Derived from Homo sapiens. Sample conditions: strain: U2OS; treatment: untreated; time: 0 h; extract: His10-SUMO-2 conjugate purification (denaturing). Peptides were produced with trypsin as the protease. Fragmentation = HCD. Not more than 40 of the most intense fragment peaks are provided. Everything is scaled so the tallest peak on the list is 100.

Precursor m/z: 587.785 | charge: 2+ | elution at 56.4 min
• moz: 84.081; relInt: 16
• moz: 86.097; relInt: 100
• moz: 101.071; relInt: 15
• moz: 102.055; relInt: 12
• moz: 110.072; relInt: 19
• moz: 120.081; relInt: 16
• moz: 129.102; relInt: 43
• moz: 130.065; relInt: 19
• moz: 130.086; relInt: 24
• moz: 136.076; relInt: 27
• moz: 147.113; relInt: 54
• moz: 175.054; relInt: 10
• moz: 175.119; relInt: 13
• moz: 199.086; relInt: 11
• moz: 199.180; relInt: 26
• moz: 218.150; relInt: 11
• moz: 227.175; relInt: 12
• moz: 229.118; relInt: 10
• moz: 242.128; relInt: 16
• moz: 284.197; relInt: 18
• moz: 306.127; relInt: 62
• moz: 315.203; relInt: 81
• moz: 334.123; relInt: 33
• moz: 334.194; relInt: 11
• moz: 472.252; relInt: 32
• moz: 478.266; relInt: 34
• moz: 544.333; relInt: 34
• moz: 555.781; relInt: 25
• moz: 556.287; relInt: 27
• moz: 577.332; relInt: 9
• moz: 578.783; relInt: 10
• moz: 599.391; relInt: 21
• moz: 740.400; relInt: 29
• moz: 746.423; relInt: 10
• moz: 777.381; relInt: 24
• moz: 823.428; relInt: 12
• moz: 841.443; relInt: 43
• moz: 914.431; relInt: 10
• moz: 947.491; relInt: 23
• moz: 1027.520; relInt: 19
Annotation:
y1+ +K 147.113
y2+ +A 218.150
y3+ +P 315.203
y4+ +Y 478.266
y5+ +V 577.332
y6+ +Y 740.400
y7+ +T 841.443
y8+ +W 1027.520
b2+ +M[Oxidation]W 334.123
y1-H2O+ 129.102
y1-NH3+ 130.086
y7-H2O+ 823.428
a2+ 306.127
parent-CH4SO++ 555.781
parent-H2O++ 578.783
Imm-K-NH3 84.081
Imm-Y 136.076
parent-CH4SO++ 13C 556.287
Likeliest peptide: M[Oxidation]WTYVYPAK
Confidence in the match: 0.99
Theoretical neutral mass: 1173.5529 Da
Matched intensity: 55%
Organism: Homo sapiens
Observed mass: 1173.555 Da
Order not shown by the fragments: none